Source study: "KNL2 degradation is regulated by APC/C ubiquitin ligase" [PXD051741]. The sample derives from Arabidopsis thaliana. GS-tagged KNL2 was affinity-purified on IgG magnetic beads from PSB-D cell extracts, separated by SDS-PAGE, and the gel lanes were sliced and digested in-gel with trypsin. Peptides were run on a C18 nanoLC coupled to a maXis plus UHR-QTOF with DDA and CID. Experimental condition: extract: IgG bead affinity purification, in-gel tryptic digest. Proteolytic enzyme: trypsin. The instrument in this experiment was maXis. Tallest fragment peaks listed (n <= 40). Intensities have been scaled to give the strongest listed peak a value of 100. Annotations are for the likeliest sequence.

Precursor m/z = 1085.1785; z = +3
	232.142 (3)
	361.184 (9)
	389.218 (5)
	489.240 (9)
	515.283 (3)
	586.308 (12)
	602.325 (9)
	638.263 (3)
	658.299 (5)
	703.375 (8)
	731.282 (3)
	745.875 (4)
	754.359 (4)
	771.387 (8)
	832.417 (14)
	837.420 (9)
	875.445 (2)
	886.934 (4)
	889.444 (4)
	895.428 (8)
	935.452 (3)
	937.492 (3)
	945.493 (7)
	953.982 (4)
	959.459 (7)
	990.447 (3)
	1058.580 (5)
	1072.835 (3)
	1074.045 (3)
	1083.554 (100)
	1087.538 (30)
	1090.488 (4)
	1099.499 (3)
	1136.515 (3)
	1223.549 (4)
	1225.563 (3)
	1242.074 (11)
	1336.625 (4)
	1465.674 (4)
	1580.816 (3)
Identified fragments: 232.142 -> y2+, 361.184 -> y3+, 489.240 -> y4+, 602.325 -> y5+, 658.299 -> b6+, 703.375 -> y6+, 754.359 -> b7-NH3+, 771.387 -> b7+, 832.417 -> y7+, 837.420 -> y15++, 945.493 -> y8+, 959.459 -> y17++, 1058.580 -> y9+, 1136.515 -> b10+, 1223.549 -> b11+, 1242.074 -> y22++, 1336.625 -> b12+, 1465.674 -> b13+
Suggested sequence: IDNSDLIYDSSLEDPSNTSEIIETLQEGR
Est. probability: 99%
Alternatives: none found
Mods: none | Elemental formula: C136H217N35O57 | Precursor mass error: -0.6 ppm | Bond coverage: 15 of 28 | Order taken from the database: I1-L6, Y8-S10, P15-E20, G28-R29